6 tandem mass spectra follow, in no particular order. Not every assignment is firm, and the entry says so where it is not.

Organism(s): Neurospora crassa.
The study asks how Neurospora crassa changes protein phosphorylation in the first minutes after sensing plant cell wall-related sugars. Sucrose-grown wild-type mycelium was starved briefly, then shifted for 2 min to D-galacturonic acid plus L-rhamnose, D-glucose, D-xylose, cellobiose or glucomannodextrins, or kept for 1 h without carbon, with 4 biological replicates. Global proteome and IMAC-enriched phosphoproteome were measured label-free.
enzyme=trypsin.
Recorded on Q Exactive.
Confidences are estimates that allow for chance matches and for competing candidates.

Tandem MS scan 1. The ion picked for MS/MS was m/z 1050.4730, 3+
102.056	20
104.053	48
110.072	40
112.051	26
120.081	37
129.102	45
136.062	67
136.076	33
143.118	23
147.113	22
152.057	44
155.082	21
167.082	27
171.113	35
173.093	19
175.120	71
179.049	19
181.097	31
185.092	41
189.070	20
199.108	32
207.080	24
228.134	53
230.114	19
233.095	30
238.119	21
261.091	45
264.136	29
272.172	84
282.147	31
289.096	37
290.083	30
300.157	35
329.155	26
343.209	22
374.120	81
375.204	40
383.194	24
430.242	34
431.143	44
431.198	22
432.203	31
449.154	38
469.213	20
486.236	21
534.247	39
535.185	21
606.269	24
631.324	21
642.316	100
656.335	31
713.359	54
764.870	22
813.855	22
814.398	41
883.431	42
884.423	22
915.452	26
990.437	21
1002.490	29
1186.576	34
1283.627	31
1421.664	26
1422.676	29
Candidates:
  AIAFAKEQDDPDLWEDLLEY[Phospho]SMDKPK as its M+2 isotope, 10%
  AIAFAKEQ[Deamidated]DDPDLWEDLLEY[Phospho]SMDKPK as its M+1 isotope, 10%
  AIAFAKEQDDPDLWEDLLEYS[Phospho]MDKPK as its M+2 isotope, 5%
  VQIFEGPRY[Phospho]ELDDEETIAENNEIMSK, 5%
Ions assigned for the leading candidate: y1 at 147.11; b8(2+) at 430.24; b11 at 1186.58; y1-18 at 129.10; imm(E) at 102.06; imm(M) at 104.05; imm(F) at 120.08; imm(Y) at 136.08

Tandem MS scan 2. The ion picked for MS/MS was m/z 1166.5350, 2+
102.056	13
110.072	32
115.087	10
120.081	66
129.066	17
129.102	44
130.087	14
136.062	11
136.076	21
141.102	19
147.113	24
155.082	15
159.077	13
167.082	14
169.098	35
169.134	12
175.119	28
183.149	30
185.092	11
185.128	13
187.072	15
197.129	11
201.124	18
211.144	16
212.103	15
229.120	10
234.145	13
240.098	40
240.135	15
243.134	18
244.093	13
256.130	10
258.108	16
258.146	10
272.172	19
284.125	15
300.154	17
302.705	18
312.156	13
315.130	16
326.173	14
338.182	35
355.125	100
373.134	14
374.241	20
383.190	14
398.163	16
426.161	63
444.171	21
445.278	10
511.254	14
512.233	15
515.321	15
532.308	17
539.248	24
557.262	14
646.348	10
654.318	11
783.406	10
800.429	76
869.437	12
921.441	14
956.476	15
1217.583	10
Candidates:
  EQDAIESLLFMSS[Phospho]PGNSANLK as its M+1 isotope, 80%
  EQDAIESLLFMS[Phospho]SPGNSANLK as its M+1 isotope, 15%
  EQDAIES[Phospho]LLFMSSPGNSANLK as its M+1 isotope, 5%
Ions assigned for the leading candidate: y1 at 147.11; y3 at 374.24; y4 at 445.28; y5 at 532.31; y6 at 646.35; y8 at 800.43; b2 at 258.11; b3 at 373.13; b4 at 444.17; b5 at 557.26; y1-18 at 129.10; y1-17 at 130.09; y8-17 at 783.41; y9-98 at 869.44; y10-98 at 956.48; b2-18 at 240.10; b3-18 at 355.13; b4-18 at 426.16; b5-18 at 539.25; a1 at 102.06; int PG at 155.08; int SA at 159.08; int AI at 185.13; int DA at 187.07; int SL at 201.12; int IE at 243.13; int QD at 244.09; int DAI at 300.15; int QDA at 315.13; imm(F) at 120.08

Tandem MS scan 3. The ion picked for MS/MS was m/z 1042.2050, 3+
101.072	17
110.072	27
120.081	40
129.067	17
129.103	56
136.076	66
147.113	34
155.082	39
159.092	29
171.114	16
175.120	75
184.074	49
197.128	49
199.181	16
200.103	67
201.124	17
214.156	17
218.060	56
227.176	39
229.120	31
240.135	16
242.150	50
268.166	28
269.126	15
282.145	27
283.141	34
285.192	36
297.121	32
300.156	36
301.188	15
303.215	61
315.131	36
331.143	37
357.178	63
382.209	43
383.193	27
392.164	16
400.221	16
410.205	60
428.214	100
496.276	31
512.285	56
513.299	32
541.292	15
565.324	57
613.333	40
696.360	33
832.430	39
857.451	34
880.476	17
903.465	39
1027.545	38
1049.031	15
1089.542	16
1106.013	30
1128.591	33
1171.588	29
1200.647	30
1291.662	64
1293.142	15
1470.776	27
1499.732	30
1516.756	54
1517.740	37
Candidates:
  AGALDLPTTADGNVIEDGRTPEQIEADLIK as its M+2 isotope, 60%
Ions assigned: y1 at 147.11; y15(2+) at 857.45; y19(2+) at 1049.03; y24(2+) at 1291.66; b2 at 129.07; b3 at 200.10; b5 at 428.21; b6 at 541.29; y1-18 at 129.10; y29-17(2+) at 1517.74; b5-18 at 410.21; a2 at 101.07; a5 at 400.22

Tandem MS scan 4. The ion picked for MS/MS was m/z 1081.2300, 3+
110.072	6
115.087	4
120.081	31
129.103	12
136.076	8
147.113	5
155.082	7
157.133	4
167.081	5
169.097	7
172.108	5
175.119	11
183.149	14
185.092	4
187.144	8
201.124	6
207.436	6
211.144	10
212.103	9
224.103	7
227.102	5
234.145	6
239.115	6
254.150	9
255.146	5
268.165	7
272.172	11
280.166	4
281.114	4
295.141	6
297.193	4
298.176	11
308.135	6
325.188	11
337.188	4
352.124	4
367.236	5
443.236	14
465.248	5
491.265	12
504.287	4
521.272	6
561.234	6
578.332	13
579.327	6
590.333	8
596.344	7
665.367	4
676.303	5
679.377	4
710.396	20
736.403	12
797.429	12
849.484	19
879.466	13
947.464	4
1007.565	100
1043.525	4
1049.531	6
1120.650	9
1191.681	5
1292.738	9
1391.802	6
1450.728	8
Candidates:
  LPPLGPRS[Phospho]EEAFLFRPPTAPRAQSQLER as its M+1 isotope, 30%
  LPPLGPRSEEAFLFRPPTAPRAQS[Phospho]QLER as its M+1 isotope, 5%
Ions assigned for the leading candidate: y1 at 175.12; y17(2+) at 1007.57; b2 at 211.14; b18(2+) at 1043.53; a2 at 183.15; int PLG at 268.17; int RAQS at 443.24; imm(F) at 120.08

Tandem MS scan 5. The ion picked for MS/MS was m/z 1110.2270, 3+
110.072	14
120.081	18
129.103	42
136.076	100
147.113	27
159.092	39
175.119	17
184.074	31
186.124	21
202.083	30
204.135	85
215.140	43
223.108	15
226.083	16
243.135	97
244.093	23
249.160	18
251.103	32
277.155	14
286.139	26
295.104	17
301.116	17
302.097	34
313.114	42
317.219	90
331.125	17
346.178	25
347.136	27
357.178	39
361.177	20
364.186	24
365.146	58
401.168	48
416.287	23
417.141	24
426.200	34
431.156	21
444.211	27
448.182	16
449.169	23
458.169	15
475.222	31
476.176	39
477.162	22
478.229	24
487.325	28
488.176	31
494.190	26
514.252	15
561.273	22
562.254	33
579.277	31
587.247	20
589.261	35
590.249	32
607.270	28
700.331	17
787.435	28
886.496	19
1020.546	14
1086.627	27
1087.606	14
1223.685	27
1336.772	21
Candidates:
  IENSYIWDDAVIEDGATVLHSIVANDAVIGK as its M+1 isotope, 90%
Explained intensity: 81%
Bonds covered: 14 of 30
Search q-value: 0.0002
Ions assigned: y1 at 147.11; y2 at 204.14; y3 at 317.22; y4 at 416.29; y5 at 487.33; y8 at 787.44; y9 at 886.50; y11 at 1086.63; y12 at 1223.69; y13 at 1336.77; b2 at 243.14; b3 at 357.18; b4 at 444.21; b5 at 607.27; y1-18 at 129.10; y2-18 at 186.12; y22-18(2+) at 1087.61; b4-18 at 426.20; b5-18 at 589.26; b5-17 at 590.25; a2 at 215.14; a5 at 579.28; int NS-18 at 184.07; int NS at 202.08; int SY-28 at 223.11; int EN-18 at 226.08; int EN at 244.09; int YI-28 at 249.16; int SY at 251.10; int YI at 277.16; int DAV at 286.14; int AND at 301.12; int DDA at 302.10; int ENS-18 at 313.11; int ENS at 331.13; int SYI-18 at 346.18; int NSY-18 at 347.14; int SYI at 364.19; int NSY at 365.15; int DDAV at 401.17; int WDD at 417.14; int NSYI at 478.23; int WDDA at 488.18; int ENSY at 494.19; imm(H) at 110.07; imm(Y) at 136.08; imm(W) at 159.09

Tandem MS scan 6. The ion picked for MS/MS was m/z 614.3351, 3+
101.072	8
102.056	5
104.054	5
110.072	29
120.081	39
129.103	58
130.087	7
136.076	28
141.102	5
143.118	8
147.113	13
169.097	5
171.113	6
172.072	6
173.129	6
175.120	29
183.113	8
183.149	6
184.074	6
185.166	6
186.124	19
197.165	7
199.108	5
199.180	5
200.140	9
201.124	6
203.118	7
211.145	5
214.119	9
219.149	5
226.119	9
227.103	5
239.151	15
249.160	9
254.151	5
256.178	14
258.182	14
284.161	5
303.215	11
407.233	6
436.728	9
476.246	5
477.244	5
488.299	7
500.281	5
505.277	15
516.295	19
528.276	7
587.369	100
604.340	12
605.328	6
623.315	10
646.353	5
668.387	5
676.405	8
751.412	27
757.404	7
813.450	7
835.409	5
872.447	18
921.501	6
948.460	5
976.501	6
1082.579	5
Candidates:
  KIIYGTDQGIFVSDRK as its M+1 isotope, 98%
Explained intensity: 34%
Bonds covered: 8 of 15
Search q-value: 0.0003
Ions assigned: y1 at 147.11; y2 at 303.22; y4 at 505.28; y5 at 604.34; y6 at 751.41; y8 at 921.50; b6 at 676.41; b9 at 976.50; y1-18 at 129.10; y1-17 at 130.09; y9-18(2+) at 516.30; imm(Q) at 101.07; imm(F) at 120.08; imm(Y) at 136.08